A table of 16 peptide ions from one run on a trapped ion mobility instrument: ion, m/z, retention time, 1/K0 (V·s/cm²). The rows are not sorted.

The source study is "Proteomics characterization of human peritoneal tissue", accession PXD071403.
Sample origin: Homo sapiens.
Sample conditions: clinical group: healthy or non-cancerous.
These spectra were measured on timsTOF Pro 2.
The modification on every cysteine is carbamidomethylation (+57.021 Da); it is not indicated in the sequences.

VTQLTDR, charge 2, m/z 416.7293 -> 1/K0 0.770, RT 6.5 min
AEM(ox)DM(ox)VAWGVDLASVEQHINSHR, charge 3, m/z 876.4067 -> 1/K0 0.971, RT 64.5 min
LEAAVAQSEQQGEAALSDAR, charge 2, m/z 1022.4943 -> 1/K0 1.173, RT 43.7 min
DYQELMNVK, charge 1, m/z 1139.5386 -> 1/K0 1.282, RT 41.1 min
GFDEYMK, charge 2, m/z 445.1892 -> 1/K0 0.790, RT 30.1 min
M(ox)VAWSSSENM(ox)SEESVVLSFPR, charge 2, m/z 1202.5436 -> 1/K0 1.248, RT 64.2 min
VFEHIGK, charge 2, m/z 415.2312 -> 1/K0 0.775, RT 10.5 min
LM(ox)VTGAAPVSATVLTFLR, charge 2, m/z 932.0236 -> 1/K0 1.122, RT 77.2 min
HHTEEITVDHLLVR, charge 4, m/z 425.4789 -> 1/K0 0.763, RT 29.1 min
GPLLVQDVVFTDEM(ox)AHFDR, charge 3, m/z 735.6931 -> 1/K0 0.947, RT 65.5 min
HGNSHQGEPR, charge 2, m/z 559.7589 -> 1/K0 0.839, RT 1.4 min
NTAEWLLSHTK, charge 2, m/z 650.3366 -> 1/K0 0.960, RT 42.1 min
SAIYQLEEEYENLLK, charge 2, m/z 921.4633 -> 1/K0 1.160, RT 80.8 min
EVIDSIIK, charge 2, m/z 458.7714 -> 1/K0 0.805, RT 39.1 min
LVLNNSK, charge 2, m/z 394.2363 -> 1/K0 0.737, RT 24.4 min
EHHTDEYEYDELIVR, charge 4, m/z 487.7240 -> 1/K0 0.789, RT 37.8 min